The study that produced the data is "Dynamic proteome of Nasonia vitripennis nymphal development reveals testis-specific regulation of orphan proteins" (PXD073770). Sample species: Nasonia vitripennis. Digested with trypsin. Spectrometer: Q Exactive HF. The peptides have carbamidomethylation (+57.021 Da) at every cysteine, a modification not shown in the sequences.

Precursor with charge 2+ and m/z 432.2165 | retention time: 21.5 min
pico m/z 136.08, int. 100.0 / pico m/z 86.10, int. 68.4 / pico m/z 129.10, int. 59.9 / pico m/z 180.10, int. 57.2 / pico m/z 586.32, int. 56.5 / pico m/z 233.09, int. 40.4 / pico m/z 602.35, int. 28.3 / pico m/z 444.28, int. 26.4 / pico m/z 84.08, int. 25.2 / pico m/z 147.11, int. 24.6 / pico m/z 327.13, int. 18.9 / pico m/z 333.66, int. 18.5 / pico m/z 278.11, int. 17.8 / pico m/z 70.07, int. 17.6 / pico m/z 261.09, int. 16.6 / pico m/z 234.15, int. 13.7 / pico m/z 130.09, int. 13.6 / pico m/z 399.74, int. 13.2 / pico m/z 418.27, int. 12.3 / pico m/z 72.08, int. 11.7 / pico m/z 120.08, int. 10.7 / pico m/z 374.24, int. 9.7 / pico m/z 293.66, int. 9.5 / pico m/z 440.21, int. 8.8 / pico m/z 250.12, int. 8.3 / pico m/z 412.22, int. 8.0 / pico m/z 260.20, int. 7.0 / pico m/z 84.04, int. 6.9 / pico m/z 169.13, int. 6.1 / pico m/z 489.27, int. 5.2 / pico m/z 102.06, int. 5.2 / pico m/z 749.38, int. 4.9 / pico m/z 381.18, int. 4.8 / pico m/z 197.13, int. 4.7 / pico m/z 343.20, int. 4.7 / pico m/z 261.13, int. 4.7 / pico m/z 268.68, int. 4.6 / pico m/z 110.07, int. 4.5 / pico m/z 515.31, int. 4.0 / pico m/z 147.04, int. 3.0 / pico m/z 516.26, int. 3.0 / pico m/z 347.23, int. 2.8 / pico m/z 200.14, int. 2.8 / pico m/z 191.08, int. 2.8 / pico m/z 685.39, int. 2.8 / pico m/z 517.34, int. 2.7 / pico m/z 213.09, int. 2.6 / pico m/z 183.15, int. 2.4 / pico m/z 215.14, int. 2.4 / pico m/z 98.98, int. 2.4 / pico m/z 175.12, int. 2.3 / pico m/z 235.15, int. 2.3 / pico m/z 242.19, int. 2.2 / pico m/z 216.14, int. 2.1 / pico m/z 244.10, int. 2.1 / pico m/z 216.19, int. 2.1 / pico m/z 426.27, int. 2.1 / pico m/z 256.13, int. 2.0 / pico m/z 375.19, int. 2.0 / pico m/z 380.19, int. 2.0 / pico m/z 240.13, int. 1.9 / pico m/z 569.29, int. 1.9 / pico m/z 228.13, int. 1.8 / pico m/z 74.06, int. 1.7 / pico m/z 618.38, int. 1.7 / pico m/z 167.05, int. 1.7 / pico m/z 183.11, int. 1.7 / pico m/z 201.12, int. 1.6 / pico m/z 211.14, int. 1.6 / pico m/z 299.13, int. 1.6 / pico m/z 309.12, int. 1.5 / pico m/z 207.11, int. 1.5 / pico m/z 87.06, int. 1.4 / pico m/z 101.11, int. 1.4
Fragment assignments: y1 = 147.11, y2 = 260.20, y3 = 374.24, y4 = 489.27, y5 = 586.32, y5++ = 293.66, b2 = 278.11, y1-H2O = 129.10, y1-NH3 = 130.09, y2-H2O = 242.19, y5-NH3 = 569.29, b2-NH3 = 261.09, a2 = 250.12, int NL-CO = 200.14, int PD = 213.09, int NL = 228.13, int NPD = 327.13, int PDNL = 440.21, imm P = 70.07, imm K-NH3 = 84.08, imm L/I = 86.10, imm N = 87.06, imm K = 101.11, imm Y = 136.08
Best match: YNPDNLK
Estimated probability: 0.99
Calculated monoisotopic mass: 862.4185 Da; Share of listed intensity explained: 58%; Bond coverage: 5 of 6; Protein match: Eukaryotic translation initiation factor 3 subunit K (100117980, A0A7M7G7D7); Position in protein: 19-25; Organism: Nasonia vitripennis; Neutral mass: 862.418 Da; Residues the ladder does not order: Y1-N2